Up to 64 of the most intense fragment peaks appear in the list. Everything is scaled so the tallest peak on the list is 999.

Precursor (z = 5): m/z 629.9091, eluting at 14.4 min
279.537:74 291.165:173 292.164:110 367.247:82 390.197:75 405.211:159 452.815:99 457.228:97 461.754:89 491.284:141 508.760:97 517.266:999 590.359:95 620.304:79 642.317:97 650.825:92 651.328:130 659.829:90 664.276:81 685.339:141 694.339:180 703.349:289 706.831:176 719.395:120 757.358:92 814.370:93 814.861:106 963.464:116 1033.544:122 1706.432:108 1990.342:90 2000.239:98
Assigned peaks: 517.27 -> b9 2+ | 703.35 -> b13 2+ | 694.34 -> b13-H2O 2+ | 706.83 -> y13 2+ | 291.17 -> y3 | 491.28 -> y5 | 651.33 -> b12-NH3 2+ | 1033.54 -> b9 | 719.40 -> y7 | 963.46 -> y9 | 508.76 -> b9-NH3 2+ | 590.36 -> y6 | 814.37 -> y15 2+ | 650.83 -> b12-H2O 2+ | 757.36 -> y14 2+ | 659.83 -> b12 2+
Call: NRKPQSHGQPTSSINTSSKM[Oxidation]DEEVSLGSK (0.90)
Calculated mass: 3144.5106 Da
Share of listed intensity explained: 65%
Bonds covered: 11 of 28
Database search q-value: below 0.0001
Taxon: Phaeodactylum tricornutum

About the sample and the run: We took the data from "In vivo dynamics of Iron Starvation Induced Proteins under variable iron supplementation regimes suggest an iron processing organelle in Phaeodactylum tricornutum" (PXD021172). The sample was taken from Phaeodactylum tricornutum. The sample: material: cells. Proteins were subjected to digestion with trypsin. For these measurements the instrument was Q Exactive Plus.